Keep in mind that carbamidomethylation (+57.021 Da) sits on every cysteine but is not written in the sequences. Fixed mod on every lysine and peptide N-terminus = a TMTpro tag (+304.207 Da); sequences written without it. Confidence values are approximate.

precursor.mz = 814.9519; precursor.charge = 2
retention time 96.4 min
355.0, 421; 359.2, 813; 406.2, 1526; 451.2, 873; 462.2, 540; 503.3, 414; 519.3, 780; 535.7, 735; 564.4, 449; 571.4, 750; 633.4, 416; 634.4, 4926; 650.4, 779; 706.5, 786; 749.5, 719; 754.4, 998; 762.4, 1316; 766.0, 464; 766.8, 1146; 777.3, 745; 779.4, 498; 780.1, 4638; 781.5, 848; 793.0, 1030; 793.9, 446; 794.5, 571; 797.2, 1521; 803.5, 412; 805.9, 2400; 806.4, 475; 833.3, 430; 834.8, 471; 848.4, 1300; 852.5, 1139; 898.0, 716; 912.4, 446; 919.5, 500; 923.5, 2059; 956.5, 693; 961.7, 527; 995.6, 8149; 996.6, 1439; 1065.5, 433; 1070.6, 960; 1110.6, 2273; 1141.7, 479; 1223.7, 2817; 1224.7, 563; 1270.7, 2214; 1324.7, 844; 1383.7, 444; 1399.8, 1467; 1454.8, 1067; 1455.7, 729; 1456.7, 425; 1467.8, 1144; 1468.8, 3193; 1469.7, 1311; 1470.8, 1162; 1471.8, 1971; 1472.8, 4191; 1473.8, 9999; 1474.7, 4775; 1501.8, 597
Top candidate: TIDFAAFAEIAR
Confidence: almost certain
PTMs: only the fixed ones; Molecular formula: C69[13C]7H118N16[15N]2O21; Calculated monoisotopic mass: 1627.8894 Da; Bond coverage: 11 of 11; Species: Streptomyces formicae; Residues whose order the peaks leave open: none
Assigned peaks:
355.0, 421 "unknown"; 359.2, 813 "y_3"; 406.2, 1526 "b_1"; 451.2, 873 "unknown"; 462.2, 540 "unknown"; 503.3, 414 "unknown"; 519.3, 780 "b_2"; 535.7, 735 "unknown"; 564.4, 449 "unknown"; 571.4, 750 "unknown"; 633.4, 416 "unknown"; 634.4, 4926 "b_3"; 650.4, 779 "unknown"; 706.5, 786 "y_6"; 749.5, 719 "unknown"; 754.4, 998 "unknown"; 762.4, 1316 "unknown"; 766.0, 464 "unknown"; 766.8, 1146 "unknown"; 777.3, 745 "y_7"; 779.4, 498 "unknown"; 780.1, 4638 "unknown"; 781.5, 848 "b_4"; 793.0, 1030 "unknown"; 793.9, 446 "unknown"; 794.5, 571 "unknown"; 797.2, 1521 "unknown"; 803.5, 412 "unknown"; 805.9, 2400 "precursor-H2O++"; 806.4, 475 "unknown"; 833.3, 430 "unknown"; 834.8, 471 "unknown"; 848.4, 1300 "y_8"; 852.5, 1139 "b_5"; 898.0, 716 "unknown"; 912.4, 446 "unknown"; 919.5, 500 "unknown"; 923.5, 2059 "b_6"; 956.5, 693 "unknown"; 961.7, 527 "unknown"; 995.6, 8149 "y_9"; 996.6, 1439 "y_9 M+1"; 1065.5, 433 "unknown"; 1070.6, 960 "b_7"; 1110.6, 2273 "y_10"; 1141.7, 479 "b_8"; 1223.7, 2817 "y_11"; 1224.7, 563 "y_11 M+1"; 1270.7, 2214 "b_9"; 1324.7, 844 "unknown"; 1383.7, 444 "b_10"; 1399.8, 1467 "unknown"; 1454.8, 1067 "b_11"; 1455.7, 729 "b_11 M+1"; 1456.7, 425 "unknown"; 1467.8, 1144 "unknown"; 1468.8, 3193 "unknown"; 1469.7, 1311 "unknown"; 1470.8, 1162 "unknown"; 1471.8, 1971 "unknown"; 1472.8, 4191 "unknown"; 1473.8, 9999 "unknown"; 1474.7, 4775 "unknown"; 1501.8, 597 "unknown"

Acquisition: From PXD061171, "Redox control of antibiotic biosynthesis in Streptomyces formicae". Material from Streptomyces formicae was analysed. The sample: material: whole-cell biomass; medium: SFM agar; time: 5 days growth. Enzyme: trypsin. Mass spectrometer: Orbitrap Eclipse. Fragmentation method: CID. MS2 resolution: low (0.5 m/z tolerance).